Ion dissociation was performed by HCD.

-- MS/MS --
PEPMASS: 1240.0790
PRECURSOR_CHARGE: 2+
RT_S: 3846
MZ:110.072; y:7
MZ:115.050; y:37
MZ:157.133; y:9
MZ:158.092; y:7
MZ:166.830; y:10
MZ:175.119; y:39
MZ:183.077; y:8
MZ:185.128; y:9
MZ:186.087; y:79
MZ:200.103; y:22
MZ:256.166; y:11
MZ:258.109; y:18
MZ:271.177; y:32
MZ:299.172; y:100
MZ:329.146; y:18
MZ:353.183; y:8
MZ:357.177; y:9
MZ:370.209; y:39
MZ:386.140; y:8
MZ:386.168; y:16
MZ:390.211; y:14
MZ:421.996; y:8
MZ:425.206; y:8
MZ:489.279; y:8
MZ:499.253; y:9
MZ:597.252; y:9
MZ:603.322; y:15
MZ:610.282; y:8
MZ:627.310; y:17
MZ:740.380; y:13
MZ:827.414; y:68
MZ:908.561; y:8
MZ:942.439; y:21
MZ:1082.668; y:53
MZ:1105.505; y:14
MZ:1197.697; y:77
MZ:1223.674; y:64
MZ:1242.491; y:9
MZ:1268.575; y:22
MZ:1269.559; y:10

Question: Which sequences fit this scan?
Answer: (carb)-AAIAQELNELDYYDSHNVNTR
Confidence: near certain

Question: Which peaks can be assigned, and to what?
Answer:
175.119	y1
390.211	y3
489.279	y4
603.322	y5
827.414	y7
942.439	y8
1105.505	y9
1268.575	y10
115.050	b1
186.087	b2
299.172	b3
370.209	b4
627.310	b6
610.282	b6-NH3
158.092	a2
271.177	a3
157.133	internal-AI-CO
185.128	internal-AI
200.103	internal-AQ
256.166	internal-AIA
258.109	internal-QE
329.146	internal-AQE
357.177	internal-ELN
110.072	imm(H)